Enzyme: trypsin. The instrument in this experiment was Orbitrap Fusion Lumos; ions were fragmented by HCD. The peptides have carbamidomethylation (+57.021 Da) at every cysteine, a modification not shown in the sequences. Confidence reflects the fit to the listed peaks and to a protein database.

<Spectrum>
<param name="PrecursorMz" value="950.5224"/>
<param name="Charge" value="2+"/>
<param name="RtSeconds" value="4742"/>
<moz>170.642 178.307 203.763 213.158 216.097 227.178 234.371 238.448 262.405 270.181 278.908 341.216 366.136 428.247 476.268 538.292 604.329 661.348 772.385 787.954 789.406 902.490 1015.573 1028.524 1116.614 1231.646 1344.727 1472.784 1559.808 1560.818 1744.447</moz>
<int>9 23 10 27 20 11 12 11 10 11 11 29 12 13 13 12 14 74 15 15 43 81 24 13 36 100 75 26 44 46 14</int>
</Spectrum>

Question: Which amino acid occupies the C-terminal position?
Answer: Residue: lysine (K).

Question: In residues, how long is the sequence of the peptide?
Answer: Residue count: 17.

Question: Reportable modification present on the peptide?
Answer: No, none.

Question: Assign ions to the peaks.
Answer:
1231.646  y11
902.490  y8
1344.727  y12
661.348  y6
1560.818  y14 M+1
1559.808  y14
789.406  y7
1116.614  y10
341.216  b3
213.158  b2
1472.784  y13
1015.573  y9
216.097  int QS
772.385  y7-NH3
604.329  y5
428.247  b4
476.268  y4
538.292  b5-H2O

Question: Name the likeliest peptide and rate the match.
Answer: VLQSQLDTLLQGQESIK (0.99)

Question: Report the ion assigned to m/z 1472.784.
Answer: Peak m/z 1472.784 -> y13: the last 13 residues (QLDTLLQGQESIK), charge 1+.

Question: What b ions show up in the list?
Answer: b2, b3 and b4.